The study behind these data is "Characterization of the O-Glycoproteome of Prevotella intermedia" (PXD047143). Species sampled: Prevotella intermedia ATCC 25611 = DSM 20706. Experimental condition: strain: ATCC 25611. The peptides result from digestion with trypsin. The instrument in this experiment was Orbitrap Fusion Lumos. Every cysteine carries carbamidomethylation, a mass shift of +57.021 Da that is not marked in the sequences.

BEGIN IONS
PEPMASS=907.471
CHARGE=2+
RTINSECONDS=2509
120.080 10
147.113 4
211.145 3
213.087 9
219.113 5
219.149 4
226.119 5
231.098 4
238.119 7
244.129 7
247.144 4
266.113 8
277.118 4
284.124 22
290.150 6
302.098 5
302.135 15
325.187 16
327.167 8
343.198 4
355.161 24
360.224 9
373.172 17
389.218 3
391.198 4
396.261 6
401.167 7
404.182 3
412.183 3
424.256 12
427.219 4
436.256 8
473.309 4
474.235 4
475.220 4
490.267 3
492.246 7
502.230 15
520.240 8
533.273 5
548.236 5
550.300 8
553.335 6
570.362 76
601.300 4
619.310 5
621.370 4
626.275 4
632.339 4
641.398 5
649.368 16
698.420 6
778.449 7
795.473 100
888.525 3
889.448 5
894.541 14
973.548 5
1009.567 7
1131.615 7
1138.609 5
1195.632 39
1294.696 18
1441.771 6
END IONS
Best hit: ETAAFVGEDVPGAPLNVK (prob. 0.50); or ETAAFVGEDVPGAPINVK (prob. 0.50)
Measured neutral mass: 1812.927 Da
Peak labels (best match):
120.080: imm(F)
147.113: y1
211.145: internal PL
213.087: b2-H2O
219.113: internal AF
219.149: internal FV-CO
226.119: internal PGA
231.098: b2
244.129: internal TAA
247.144: internal FV
284.124: b3-H2O
290.150: internal AAF
302.098: internal GED
302.135: b3
325.187: internal PLN
343.198: y3-NH3
355.161: b4-H2O
360.224: y3
373.172: b4
389.218: internal AAFV
391.198: internal TAAF
401.167: internal VGED
424.256: internal PLNV
436.256: internal PGAPL
473.309: y4
492.246: a5
502.230: b5-H2O
520.240: b5
550.300: internal PGAPLN
553.335: y5-NH3
570.362: y5
601.300: b6-H2O
619.310: b6
641.398: y6
698.420: y7
778.449: y8-NH3
795.473: y8
894.541: y9
1009.567: y10
1138.609: y11
1195.632: y12
1294.696: y13
1441.771: y14